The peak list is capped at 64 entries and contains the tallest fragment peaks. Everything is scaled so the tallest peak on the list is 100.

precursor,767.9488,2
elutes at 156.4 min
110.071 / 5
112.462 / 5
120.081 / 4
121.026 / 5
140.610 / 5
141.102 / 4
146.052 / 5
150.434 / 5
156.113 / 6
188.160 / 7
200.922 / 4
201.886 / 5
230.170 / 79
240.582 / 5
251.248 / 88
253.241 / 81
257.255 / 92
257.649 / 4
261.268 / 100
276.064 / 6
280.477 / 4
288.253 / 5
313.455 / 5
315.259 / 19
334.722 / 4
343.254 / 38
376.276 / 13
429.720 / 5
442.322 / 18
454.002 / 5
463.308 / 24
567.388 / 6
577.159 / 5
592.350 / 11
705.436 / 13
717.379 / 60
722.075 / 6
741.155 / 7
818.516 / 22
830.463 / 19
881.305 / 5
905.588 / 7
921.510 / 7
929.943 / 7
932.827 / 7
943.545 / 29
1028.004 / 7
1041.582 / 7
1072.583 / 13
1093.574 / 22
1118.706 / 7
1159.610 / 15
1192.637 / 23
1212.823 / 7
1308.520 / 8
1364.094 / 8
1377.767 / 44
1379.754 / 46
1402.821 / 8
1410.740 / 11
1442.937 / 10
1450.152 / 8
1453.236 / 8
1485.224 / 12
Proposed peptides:
#1 [+229.1629]-IVC[+57.0215]DLIESK[+229.1629] (confidence 99%)
Modified residues: a TMT 6/10/11-plex tag on the N-terminus, carbamidomethylation on C3 and a TMT 6/10/11-plex tag on K9 | Molecular formula: C62[13C]8H121N13[15N]2O20S | Calculated monoisotopic mass: 1533.8842 Da | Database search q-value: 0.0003 | Protein match: Myosin I (MGAL_10B069192, A0A8B6C3L8) | Position in protein: 456-464 | Neutral mass: 1533.883 Da | Residues the ladder does not order: C3-D4
Matched peaks: 230.170 = tag ion, 717.379 = b4, 343.254 = b1, 943.545 = b6, 463.308 = y2, 1192.637 = y8, 1093.574 = y7, 818.516 = y5, 830.463 = b5, 315.259 = a1, 442.322 = b2, 1159.610 = b8, 1072.583 = b7, 705.436 = y4, 376.276 = y1, 592.350 = y3

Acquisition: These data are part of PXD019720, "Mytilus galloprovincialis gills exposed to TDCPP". Source organism: Mytilus galloprovincialis. Cleavage enzyme: trypsin. These spectra were measured on LTQ Orbitrap Elite.